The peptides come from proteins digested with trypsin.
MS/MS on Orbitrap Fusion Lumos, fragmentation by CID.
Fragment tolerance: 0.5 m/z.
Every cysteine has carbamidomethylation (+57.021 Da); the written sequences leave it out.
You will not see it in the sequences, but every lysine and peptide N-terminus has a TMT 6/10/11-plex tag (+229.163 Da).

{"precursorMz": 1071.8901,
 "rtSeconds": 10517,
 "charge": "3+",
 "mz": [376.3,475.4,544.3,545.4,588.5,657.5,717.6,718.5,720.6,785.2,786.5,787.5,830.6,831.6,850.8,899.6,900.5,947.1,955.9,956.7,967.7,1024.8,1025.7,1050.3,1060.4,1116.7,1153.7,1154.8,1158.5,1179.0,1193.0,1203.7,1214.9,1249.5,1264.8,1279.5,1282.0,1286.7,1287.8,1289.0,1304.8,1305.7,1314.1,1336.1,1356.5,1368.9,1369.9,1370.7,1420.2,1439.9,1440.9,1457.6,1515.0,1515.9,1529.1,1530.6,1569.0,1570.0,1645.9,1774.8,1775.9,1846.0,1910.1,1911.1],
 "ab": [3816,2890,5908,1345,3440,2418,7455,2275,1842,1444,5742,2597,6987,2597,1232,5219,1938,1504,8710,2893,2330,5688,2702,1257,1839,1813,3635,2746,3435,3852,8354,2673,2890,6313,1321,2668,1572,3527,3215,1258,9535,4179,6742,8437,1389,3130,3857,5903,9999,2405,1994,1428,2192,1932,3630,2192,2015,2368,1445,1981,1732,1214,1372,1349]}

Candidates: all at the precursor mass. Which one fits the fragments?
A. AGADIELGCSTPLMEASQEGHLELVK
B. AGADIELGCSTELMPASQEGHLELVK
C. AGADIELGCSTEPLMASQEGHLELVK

Option A. Tally of matched b and y ions: 39 for A, 34 for B and 35 for C.

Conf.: confident
Fragment matches: 376.3: y1, 475.4: y2, 544.3: b4, 545.4: b4 isotope, 588.5: y3, 657.5: b5, 717.6: y4, 718.5: y4 isotope, 720.6: y11++, 785.2: y12++, 786.5: b6, 787.5: b6 isotope, 830.6: y5, 831.6: y5 isotope, 850.8: y13++, 899.6: b7, 900.5: b7 isotope, 955.9: y15++, 956.7: b8, 967.7: y6, 1024.8: y7, 1025.7: y7 isotope, 1116.7: b9, 1153.7: y8, 1154.8: y8 isotope, 1158.5: y19++, 1193.0: b21++, 1203.7: b10, 1214.9: y20++, 1249.5: b22++, 1264.8: y9-NH3, 1279.5: y21++, 1282.0: y9, 1286.7: b11-H2O, 1287.8: b11-H2O isotope, 1304.8: b11, 1305.7: b11 isotope, 1314.1: b23++, 1336.1: y22++, 1368.9: y10, 1420.2: b25++, 1439.9: y11, 1440.9: y11 isotope, 1457.6: y25++, 1515.0: b13, 1515.9: b13 isotope, 1569.0: y12, 1570.0: y12 isotope, 1645.9: b14, 1774.8: b15, 1775.9: b15 isotope, 1846.0: b16, 1910.1: y15, 1911.1: y15 isotope